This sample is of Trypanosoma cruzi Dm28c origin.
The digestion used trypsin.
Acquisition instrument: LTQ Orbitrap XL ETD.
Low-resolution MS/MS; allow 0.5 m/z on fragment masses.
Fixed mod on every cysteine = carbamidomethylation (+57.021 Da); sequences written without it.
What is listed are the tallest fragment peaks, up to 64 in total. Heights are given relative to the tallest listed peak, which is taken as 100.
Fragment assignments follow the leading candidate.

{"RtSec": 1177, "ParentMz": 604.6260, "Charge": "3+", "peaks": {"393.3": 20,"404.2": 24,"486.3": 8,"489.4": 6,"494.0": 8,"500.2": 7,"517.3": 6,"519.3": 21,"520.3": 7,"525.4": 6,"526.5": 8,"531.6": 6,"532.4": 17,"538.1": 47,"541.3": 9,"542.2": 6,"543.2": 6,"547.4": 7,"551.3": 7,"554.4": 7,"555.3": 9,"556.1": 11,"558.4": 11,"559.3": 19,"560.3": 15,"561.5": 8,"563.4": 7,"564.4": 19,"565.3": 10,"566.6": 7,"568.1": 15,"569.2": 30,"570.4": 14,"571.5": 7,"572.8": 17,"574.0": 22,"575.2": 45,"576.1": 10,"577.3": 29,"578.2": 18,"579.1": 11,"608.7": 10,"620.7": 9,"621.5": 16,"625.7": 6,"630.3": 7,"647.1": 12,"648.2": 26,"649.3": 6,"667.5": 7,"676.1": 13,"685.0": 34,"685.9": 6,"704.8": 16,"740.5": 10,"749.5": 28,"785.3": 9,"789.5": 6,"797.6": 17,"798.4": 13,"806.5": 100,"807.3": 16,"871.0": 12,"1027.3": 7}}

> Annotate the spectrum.
404.2 is y3; 519.3 is y4; 648.2 is y5; 785.3 is y6; 393.3 is y6++; 486.3 is y8++; 564.4 is y9++; 620.7 is y10++; 685.0 is y11++; 749.5 is y12++; 806.5 is y13++; 538.1 is y13+++; 871.0 is y14++; 1027.3 is b9; 647.1 is b11++; 704.8 is b12++; 630.3 is y5-H2O; 520.3 is y4 M+1; 649.3 is y5 M+1

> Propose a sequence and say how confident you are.
- AENEQLRGEHEDKTR (99%)

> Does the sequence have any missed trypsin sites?
Missed cleavages: 2; C-terminal to R7 and K13.